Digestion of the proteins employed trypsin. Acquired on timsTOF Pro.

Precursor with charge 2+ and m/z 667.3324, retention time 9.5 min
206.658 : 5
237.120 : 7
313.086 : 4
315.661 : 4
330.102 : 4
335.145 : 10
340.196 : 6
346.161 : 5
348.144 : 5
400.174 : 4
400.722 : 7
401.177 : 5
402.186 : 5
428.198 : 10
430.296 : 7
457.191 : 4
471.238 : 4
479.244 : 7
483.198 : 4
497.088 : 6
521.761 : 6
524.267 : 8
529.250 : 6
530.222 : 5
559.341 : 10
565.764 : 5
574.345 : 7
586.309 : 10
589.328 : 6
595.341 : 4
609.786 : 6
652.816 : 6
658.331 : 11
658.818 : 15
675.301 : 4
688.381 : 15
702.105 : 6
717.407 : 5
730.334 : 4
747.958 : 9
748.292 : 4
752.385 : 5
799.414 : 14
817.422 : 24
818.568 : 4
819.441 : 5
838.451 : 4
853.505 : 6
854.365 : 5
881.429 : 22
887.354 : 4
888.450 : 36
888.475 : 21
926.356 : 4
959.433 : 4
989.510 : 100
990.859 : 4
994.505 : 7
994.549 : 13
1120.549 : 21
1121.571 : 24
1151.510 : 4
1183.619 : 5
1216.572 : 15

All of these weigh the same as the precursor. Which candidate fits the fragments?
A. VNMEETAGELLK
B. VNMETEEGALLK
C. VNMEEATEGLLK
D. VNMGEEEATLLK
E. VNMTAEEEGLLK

Result: E, VNMTAEEEGLLK. b and y ions matched to peaks: 3 for A, 2 for B, 4 for C, 3 for D and 6 for E.

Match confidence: confident
Ions assigned:
m/z 430.296: y4
m/z 559.341: y5
m/z 688.381: y6
m/z 817.422: y7
m/z 888.450: y8
m/z 989.510: y9
m/z 1120.549: y10
m/z 799.414: y7-18
m/z 1216.572: y11-18
m/z 428.198: b4-18
m/z 658.331: p-18(2+)
m/z 658.818: p-17(2+)